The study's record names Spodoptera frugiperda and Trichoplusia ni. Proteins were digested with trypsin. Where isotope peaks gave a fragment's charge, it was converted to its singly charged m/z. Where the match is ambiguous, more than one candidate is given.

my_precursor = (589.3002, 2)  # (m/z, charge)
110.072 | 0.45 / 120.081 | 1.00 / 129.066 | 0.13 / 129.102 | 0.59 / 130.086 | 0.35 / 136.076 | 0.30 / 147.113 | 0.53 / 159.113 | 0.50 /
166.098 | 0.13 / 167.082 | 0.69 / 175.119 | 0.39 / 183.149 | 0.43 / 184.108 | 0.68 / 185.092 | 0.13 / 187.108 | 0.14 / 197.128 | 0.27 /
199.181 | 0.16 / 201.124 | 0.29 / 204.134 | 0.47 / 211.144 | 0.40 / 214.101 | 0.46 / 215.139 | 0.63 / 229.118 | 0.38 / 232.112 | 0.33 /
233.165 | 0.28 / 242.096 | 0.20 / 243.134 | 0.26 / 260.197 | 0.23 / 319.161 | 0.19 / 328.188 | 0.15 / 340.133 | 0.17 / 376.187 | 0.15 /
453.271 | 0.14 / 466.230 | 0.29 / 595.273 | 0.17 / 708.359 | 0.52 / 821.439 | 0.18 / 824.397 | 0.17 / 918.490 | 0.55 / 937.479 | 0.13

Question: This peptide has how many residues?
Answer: A total of 10 residues.

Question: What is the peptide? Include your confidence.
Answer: QMPLLEFDGK, 99%

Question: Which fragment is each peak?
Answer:
120.081 → imm F
129.102 → y1-18
918.490 → y8
147.113 → y1
708.359 → y6
204.134 → y2
130.086 → y1-17
232.112 → a2
466.230 → y4
242.096 → b2-18
319.161 → y3
821.439 → y7
340.133 → b3-17
595.273 → y5
187.108 → y2-17
453.271 → int PLLE